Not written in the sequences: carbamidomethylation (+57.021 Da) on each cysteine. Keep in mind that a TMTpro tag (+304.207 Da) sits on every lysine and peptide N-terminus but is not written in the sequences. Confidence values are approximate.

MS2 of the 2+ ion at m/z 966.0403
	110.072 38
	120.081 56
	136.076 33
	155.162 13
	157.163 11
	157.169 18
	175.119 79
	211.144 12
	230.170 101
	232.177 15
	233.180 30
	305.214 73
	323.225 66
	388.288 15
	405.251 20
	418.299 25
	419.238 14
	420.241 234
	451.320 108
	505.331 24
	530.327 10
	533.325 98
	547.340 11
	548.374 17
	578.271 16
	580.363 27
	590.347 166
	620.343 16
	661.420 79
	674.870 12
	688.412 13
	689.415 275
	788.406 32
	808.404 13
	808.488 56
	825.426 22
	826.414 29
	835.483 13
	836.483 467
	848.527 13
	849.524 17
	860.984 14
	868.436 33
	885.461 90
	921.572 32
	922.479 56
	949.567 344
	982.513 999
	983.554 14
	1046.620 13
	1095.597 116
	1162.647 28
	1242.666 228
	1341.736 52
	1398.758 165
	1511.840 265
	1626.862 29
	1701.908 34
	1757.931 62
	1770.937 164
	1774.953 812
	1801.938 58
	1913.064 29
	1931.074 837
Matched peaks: {"y1 +R": 175.12, "y5": 578.27, "y7 +PL": 788.41, "y8 +P": 885.46, "y9 +P": 982.51, "y10 +I": 1095.60, "y11 +F": 1242.67, "y12 +V": 1341.74, "y13 +G": 1398.76, "y14 +L": 1511.84, "b1 +D": 420.24, "b2 +L": 533.33, "b3 +G": 590.35, "b4 +V": 689.42, "b5 +F": 836.48, "b6 +I": 949.57, "b7 +P": 1046.62, "y8-NH3": 868.44, "a2": 505.33, "a4": 661.42, "a5": 808.49, "a6": 921.57, "precursor": 1931.07, "int. IP": 211.14, "int. IPPP": 405.25, "int. PPPLSQ": 620.34, "Imm-F": 120.08, "cleaved tag": 305.21}
Peptide call: DLGVFIPPPLSQGMR (confident)
Modifications: only the fixed ones
Chemical formula: C82[13C]7H144N20[15N]2O23S
Cleavages seen: 10 of 14
Species: Python bivittatus

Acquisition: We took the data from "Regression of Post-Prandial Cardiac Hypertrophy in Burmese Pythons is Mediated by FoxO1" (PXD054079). The sample was sourced from Python bivittatus. Sample conditions: material: heart ventricle tissue; mixed: pooled feeding timepoints (TMT multiplex). The digest was prepared with trypsin. Measurements were performed with Q Exactive HF-X as the instrument. The peak lists were processed by MaxQuant, which moves fragments of known charge to their 1+ m/z.